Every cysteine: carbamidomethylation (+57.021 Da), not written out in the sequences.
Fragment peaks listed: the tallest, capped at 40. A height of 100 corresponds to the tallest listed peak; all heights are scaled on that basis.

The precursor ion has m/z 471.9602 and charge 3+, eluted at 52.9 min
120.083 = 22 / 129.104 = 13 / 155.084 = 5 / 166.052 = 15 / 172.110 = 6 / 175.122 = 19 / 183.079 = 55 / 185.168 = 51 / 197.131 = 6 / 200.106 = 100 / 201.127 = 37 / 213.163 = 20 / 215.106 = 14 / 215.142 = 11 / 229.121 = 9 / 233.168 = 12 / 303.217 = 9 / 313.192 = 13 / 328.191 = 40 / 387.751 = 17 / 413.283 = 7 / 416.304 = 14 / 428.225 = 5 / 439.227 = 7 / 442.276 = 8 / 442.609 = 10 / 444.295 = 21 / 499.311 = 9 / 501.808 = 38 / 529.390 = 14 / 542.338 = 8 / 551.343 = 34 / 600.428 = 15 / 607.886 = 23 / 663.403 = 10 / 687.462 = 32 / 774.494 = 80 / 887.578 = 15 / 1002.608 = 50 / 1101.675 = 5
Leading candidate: AQLVDISSALLKR - 99%
Molecular formula: C62H112N18O19; Calculated mass: 1412.8351 Da; Bonds covered: 11 of 12; Protein: Potassium-transporting ATPase ATP-binding subunit (kdpB, A0A2X0RXI4); Position in protein: 111-123; Protein's organism: Brochothrix thermosphacta; Stretches of unproven order: A1-Q2
Peak labels:
| m/z | ion |
|---|---|
| 175.122 | y1 |
| 303.217 | y2 |
| 416.304 | y3 |
| 529.390 | y4 |
| 600.428 | y5 |
| 687.462 | y6 |
| 774.494 | y7 |
| 387.751 | y7^2+ |
| 887.578 | y8 |
| 444.295 | y8^2+ |
| 1002.608 | y9 |
| 501.808 | y9^2+ |
| 1101.675 | y10 |
| 551.343 | y10^2+ |
| 607.886 | y11^2+ |
| 200.106 | b2 |
| 313.192 | b3 |
| 542.338 | y10-18^2+ |
| 663.403 | y12-17^2+ |
| 183.079 | b2-17 |
| 172.110 | a2 |
| 185.168 | int(LV-28) |
| 201.127 | int(IS) |
| 213.163 | int(LV) |
| 215.106 | int(VD) |
| 229.121 | int(DI) |
| 328.191 | int(LVD) |

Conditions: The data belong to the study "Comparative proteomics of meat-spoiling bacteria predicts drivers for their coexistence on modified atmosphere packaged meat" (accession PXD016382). Protease for the digest: trypsin. MS/MS on Q Exactive HF-X, fragmentation by HCD.